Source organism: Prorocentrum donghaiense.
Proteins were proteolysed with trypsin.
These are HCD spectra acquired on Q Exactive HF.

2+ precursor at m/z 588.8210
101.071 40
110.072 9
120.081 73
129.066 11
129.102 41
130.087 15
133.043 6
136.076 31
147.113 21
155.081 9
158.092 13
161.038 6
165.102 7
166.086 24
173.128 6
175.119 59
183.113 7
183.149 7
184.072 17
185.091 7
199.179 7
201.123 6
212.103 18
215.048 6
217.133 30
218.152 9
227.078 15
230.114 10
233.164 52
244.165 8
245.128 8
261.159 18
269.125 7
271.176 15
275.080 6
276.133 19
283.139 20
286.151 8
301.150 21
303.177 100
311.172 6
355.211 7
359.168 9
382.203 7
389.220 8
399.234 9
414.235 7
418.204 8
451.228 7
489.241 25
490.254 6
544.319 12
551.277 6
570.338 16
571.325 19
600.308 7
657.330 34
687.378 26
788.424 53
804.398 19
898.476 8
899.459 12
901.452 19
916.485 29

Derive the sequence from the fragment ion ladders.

Precursor: m/z 588.8210; charge: 2+; neutral mass: 1175.627 Da.

In the y series, reading runs from the C-terminus and begins at water plus a proton (19.018):
y1 175.119: +156.101 = R
y2 303.177: +128.058 = Q
y3 418.204: +115.027 = D
y4 489.241: +71.037 = A
y6 687.378: +198.137 = maybe V + V
y7 788.424: +101.046 = T
y8 916.485: +128.061 = Q
Remaining mass between the last y ion and MH+: 260.15 = maybe F + L/I; order not shown

Starting from a proton (1.007), the b series reads from the N-terminus:
b2 261.159: +260.152 = maybe F + L/I; order not shown
b3 389.220: +128.061 = Q

Partial sequence: [260.152 Da]QT[198.137 Da]ADQR.

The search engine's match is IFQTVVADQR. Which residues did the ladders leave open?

The gap of 260.152 is IF, calculated 260.152.
The gap of 198.137 is VV, calculated 198.137.
The peptide's calculated mass is 1175.630 Da.

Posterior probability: 99%
Fragment matches: 101.071 Imm-Q, 120.081 Imm-F, 158.092 y1-NH3, 173.128 internal TV-CO, 175.119 y1, 183.113 internal TV-H2O, 201.123 internal TV, 212.103 internal QT-H2O, 230.114 internal QT, 233.164 a2, 261.159 b2, 276.133 internal FQ, 286.151 y2-NH3, 303.177 y2, 389.220 b3, 418.204 y3, 489.241 y4, 571.325 b5-H2O, 687.378 y6, 788.424 y7, 898.476 y8-H2O, 899.459 y8-NH3, 916.485 y8